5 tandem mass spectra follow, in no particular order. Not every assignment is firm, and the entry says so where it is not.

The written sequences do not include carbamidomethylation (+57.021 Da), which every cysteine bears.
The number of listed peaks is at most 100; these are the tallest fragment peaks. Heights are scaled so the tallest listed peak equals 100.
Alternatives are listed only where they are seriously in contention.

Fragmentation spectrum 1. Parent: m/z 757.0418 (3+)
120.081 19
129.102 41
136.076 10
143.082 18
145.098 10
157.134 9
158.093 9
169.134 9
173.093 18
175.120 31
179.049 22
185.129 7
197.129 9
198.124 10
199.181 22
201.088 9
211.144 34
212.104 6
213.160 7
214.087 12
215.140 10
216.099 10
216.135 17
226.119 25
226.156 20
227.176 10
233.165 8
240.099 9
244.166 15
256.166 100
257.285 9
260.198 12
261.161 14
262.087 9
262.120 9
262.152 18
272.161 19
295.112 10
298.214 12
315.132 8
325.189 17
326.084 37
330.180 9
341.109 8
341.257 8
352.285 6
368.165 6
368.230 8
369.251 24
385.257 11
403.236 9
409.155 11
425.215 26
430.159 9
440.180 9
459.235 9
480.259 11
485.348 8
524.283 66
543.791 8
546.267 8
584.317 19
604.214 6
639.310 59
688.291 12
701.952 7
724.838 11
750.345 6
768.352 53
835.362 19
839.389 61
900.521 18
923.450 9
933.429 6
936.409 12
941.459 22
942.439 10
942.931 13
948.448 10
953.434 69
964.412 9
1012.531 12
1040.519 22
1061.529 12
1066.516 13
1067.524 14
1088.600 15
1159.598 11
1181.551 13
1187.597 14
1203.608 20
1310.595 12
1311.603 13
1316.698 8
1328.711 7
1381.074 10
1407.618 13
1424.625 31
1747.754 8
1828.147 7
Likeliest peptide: AALLFNSKNEDLNAEDVYSR
Confidence in the match: confident
Chemical formula: C98H153N27O35; Calculated monoisotopic mass: 2268.1022 Da; Intensity explained: 54%; Order taken from the database: F5-K8
Peak annotations: 120.081 is imm. F, 136.076 is imm. Y, 143.082 is b2, 157.134 is int(AL-CO), 158.093 is y1-NH3, 173.093 is int(AE-CO), 175.120 is y1, 185.129 is int(AL), 198.124 is int(SK-H2O), 199.181 is int(LL-CO), 201.088 is int(AE), 216.135 is int(SK), 227.176 is int(LL), 233.165 is int(LF-CO), 256.166 is b3, 261.161 is int(LF), 262.120 is int(FN), 262.152 is y2, 298.214 is int(ALL), 315.132 is int(NAE), 330.180 is int(NSK), 341.257 is a4, 369.251 is b4, 425.215 is y3, 430.159 is int(NAED), 524.283 is y4, 639.310 is y5, 750.345 is y6-H2O, 768.352 is y6, 839.389 is y7, 936.409 is y8-NH3, 953.434 is y8, 1066.516 is y9, 1067.524 is y9 13C, 1181.551 is y10, 1203.608 is b11, 1310.595 is y11, 1311.603 is y11 13C, 1316.698 is b12, 1407.618 is y12-NH3, 1424.625 is y12

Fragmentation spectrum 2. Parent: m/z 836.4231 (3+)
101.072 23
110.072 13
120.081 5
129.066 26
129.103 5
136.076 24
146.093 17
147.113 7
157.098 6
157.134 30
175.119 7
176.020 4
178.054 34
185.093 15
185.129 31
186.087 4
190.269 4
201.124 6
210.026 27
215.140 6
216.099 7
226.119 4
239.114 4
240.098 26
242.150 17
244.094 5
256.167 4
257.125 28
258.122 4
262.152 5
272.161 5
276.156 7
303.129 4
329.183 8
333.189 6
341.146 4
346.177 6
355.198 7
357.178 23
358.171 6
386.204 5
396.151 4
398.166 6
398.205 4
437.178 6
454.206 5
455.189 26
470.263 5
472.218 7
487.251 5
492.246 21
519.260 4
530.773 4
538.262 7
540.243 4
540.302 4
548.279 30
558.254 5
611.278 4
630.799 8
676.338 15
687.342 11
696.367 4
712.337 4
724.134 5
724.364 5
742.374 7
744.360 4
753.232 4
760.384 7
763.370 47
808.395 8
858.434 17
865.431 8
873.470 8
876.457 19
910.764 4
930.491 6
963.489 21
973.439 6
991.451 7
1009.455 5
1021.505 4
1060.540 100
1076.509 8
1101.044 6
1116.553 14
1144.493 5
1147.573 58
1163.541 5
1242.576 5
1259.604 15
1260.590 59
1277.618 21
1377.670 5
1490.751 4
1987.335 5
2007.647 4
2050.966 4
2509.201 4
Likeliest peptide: QSANASSLSSGQLKSPSLSQSQASR via the M+1 peak
Confidence in the match: likely
Next best: QSANASSLSSGQ[Deamidated]LKSPSLSQSQASR [unlikely]
Peak annotations (first sequence): 101.072 is a1, 175.119 is y1, 216.099 is b2, 257.125 is int(ANA), 262.152 is y2, 303.129 is int(SQS), 329.183 is int(LSQ), 333.189 is y3, 386.204 is int(SGQL), 454.206 is b5-H2O, 455.189 is b5-NH3, 472.218 is b5, 530.773 is y10++, 548.279 is y5, 676.338 is y6, 763.370 is y7, 876.457 is y8, 963.489 is y9, 1060.540 is y10, 1147.573 is y11

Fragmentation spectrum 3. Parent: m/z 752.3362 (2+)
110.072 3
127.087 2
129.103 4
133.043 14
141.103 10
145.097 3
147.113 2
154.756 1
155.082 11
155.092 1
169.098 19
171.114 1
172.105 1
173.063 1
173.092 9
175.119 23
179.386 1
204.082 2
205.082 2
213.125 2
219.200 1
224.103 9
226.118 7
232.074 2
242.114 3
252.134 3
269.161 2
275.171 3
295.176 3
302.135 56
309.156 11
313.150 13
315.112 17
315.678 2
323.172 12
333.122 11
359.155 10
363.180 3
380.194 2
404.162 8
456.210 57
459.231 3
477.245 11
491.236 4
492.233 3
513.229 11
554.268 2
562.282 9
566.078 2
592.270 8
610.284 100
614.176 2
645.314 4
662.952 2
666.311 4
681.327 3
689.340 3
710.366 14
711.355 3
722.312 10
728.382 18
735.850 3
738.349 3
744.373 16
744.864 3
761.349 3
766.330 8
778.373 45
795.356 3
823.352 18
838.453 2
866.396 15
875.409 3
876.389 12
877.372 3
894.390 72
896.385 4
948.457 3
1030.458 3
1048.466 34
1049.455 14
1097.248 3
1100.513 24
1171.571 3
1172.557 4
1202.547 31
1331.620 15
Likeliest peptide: ATCAPQHGAPGPGPAD
Confidence in the match: confident
Chemical formula: C62H94N20O22S; Calculated monoisotopic mass: 1502.6572 Da; Intensity explained: 70%; Order taken from the database: A1-T2, P5-Q6, A15-D16
Peak annotations: 110.072 is imm. H, 133.043 is imm. C(cam), 141.103 is int(AP-CO), 145.097 is a2, 155.082 is b2-H2O, 169.098 is int(AP), 173.092 is b2, 204.082 is int(CA-CO), 205.082 is y2, 226.118 is int(PQ), 232.074 is int(CA), 252.134 is int(PGP), 302.135 is y3, 309.156 is int(PGPG), 315.112 is b3-H2O, 323.172 is int(APGP), 333.122 is b3, 359.155 is y4, 363.180 is int(PQH), 404.162 is b4, 456.210 is y5, 477.245 is int(PGPGPA), 491.236 is int(PQHGA), 513.229 is y6, 592.270 is y7-H2O, 610.284 is y7, 681.327 is y8, 738.349 is y9, 766.330 is b7, 795.356 is a8, 823.352 is b8, 866.396 is a9, 875.409 is y10, 876.389 is b9-H2O, 877.372 is b9-NH3, 894.390 is b9, 1030.458 is b11-H2O, 1048.466 is b11, 1100.513 is y12, 1202.547 is b13

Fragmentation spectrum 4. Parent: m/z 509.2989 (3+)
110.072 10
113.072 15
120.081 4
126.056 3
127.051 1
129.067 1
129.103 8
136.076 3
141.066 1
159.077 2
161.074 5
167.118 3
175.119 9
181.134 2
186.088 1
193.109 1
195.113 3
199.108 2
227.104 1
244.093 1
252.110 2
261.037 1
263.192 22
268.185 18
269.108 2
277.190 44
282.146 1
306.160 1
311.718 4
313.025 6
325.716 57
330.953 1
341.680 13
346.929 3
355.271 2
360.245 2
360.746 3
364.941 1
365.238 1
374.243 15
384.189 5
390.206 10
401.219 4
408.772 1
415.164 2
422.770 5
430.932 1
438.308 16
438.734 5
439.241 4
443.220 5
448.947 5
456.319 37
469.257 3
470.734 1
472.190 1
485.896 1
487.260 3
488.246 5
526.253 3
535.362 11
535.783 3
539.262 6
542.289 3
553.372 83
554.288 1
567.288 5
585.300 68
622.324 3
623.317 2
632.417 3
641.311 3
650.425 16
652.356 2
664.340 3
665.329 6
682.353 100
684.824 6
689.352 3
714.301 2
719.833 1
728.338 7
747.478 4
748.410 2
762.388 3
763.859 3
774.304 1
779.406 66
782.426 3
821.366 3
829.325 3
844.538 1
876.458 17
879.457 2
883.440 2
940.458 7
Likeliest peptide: KLITPPPPPPSPER
Confidence in the match: confident
Chemical formula: C71H116N18O19; Calculated monoisotopic mass: 1524.8664 Da; Intensity explained: 76%; Order taken from the database: K1-I3, P12-E13
Peak annotations: 167.118 is int(PP-CO), 175.119 is y1, 195.113 is int(PP), 199.108 is int(TP), 227.104 is int(PE), 268.185 is b5-H2O++, 277.190 is b5++, 282.146 is int(PPS), 325.716 is b6++, 341.680 is y6++, 355.271 is b3, 365.238 is b7-H2O++, 374.243 is b7++, 384.189 is y3-NH3, 390.206 is y7++, 401.219 is y3, 422.770 is b8++, 438.308 is b4-H2O, 438.734 is y8++, 456.319 is b4, 487.260 is y9++, 488.246 is y4, 535.362 is b5-H2O, 535.783 is y10++, 553.372 is b5, 567.288 is y5-H2O, 585.300 is y5, 632.417 is b6-H2O, 650.425 is b6, 664.340 is y6-H2O, 665.329 is y6-NH3, 682.353 is y6, 747.478 is b7, 779.406 is y7, 844.538 is b8, 876.458 is y8

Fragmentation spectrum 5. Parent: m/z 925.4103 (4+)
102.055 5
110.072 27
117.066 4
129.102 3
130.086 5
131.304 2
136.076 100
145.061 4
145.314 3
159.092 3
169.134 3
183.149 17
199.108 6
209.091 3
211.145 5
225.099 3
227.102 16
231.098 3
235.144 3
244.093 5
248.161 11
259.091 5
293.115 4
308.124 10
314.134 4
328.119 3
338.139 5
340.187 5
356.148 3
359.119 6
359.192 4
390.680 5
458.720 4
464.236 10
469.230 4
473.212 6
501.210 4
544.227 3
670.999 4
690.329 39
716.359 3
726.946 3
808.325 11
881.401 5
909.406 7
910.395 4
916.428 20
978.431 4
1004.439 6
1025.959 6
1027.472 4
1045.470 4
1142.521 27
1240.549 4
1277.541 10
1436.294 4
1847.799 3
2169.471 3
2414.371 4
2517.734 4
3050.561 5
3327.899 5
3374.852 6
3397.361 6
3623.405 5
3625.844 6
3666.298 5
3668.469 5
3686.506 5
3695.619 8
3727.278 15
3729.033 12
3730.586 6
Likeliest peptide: SGYYEAHPVTN[Deamidated]GIEEPLEESSHEPEPEPESETK
Confidence in the match: probable
Chemical formula: C159H232N38O64; Calculated monoisotopic mass: 3697.6068 Da; Intensity explained: 68%; Order taken from the database: S1-G2, Y4-H7, P8-V9, T10-G12, I13-E15, P16-E23, P26-E27, P28-E29, S30-E31, T32-K33
Peak annotations: 102.055 is imm. E, 110.072 is imm. H, 117.066 is a2, 129.102 is y1-H2O, 130.086 is y1-NH3, 136.076 is imm. Y, 145.061 is b2, 183.149 is int(PL-CO), 199.108 is int(EP-CO), 209.091 is int(EP-H2O), 211.145 is int(PL), 225.099 is int(SH), 227.102 is int(EP), 231.098 is int(ET), 248.161 is y2, 259.091 is int(EE), 293.115 is int(YE), 308.124 is b3, 314.134 is int(PES), 340.187 is int(EPL), 356.148 is int(EEP), 359.192 is y3-H2O, 458.720 is y8++, 464.236 is y4, 469.230 is int(IEEP), 501.210 is int(YEAH), 544.227 is int(PESET), 690.329 is y6, 808.325 is b7, 916.428 is y8, 1004.439 is b9, 1025.959 is y18++, 1045.470 is y9, 1142.521 is y10, 1277.541 is b12

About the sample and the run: The sample was taken from Homo sapiens. Spectra were acquired by HCD fragmentation.